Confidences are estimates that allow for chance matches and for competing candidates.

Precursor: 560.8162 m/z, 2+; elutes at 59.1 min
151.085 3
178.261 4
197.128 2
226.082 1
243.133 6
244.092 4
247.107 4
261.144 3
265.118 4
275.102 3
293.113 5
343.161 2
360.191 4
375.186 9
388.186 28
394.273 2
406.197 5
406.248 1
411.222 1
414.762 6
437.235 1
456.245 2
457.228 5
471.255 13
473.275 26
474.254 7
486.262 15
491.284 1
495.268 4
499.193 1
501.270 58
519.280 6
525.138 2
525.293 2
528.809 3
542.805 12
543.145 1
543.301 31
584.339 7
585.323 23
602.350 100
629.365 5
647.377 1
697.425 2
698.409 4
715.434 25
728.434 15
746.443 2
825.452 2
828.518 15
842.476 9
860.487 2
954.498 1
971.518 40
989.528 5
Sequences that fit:
  EYLLKVNEI	0.70
  EYLIKVNEI	0.25
Leucine and isoleucine cannot be told apart here.
Observed mass: 1119.618 Da
Assignments under the best match: {"226.082": "int. NE-H2O", "243.133": "y2-H2O", "244.092": "int. NE", "261.144": "y2", "265.118": "a2", "275.102": "b2-H2O", "293.113": "b2", "343.161": "int. VNE", "375.186": "y3", "388.186": "b3-H2O", "406.197": "b3", "406.248": "y7-NH3++", "414.762": "y7++", "456.245": "y4-H2O", "457.228": "y4-NH3", "471.255": "int. KVNE", "474.254": "y4", "486.262": "b8-H2O++", "491.284": "a4", "495.268": "b8++", "501.270": "b4-H2O", "519.280": "b4", "584.339": "y5-H2O", "585.323": "y5-NH3", "602.350": "y5", "629.365": "b5-H2O", "647.377": "b5", "697.425": "y6-H2O", "698.409": "y6-NH3", "715.434": "y6", "728.434": "b6-H2O", "746.443": "b6", "828.518": "y7", "842.476": "b7-H2O", "860.487": "b7", "971.518": "b8-H2O", "989.528": "b8"}

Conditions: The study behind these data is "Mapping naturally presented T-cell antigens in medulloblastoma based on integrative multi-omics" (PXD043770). The sample was taken from Homo sapiens. The spectra come from peptides that were not subjected to protease digestion. Fragmentation was carried out by CID, with Orbitrap Fusion Lumos as the instrument.